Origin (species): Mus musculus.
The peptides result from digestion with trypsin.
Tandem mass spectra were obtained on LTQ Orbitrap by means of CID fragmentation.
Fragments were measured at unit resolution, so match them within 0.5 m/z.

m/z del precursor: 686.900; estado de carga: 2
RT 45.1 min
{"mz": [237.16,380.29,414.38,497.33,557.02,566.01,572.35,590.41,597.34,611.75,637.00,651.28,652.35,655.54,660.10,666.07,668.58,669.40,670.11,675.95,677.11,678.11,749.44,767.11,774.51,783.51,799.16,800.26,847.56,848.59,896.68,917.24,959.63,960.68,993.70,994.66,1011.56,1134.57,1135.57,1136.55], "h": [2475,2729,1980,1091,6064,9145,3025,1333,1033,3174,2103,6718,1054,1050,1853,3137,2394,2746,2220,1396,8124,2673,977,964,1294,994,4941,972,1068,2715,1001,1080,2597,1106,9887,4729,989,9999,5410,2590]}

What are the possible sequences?
LEHPLQLQPGLK (99%)

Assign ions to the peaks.
380.29 is b3, 414.38 is y4, 497.33 is y9++, 566.01 is y10++, 572.35 is b5-H2O, 590.41 is b5, 655.54 is y6, 783.51 is y7, 896.68 is y8, 959.63 is b8, 960.68 is b8 isotope, 993.70 is y9, 994.66 is y9 isotope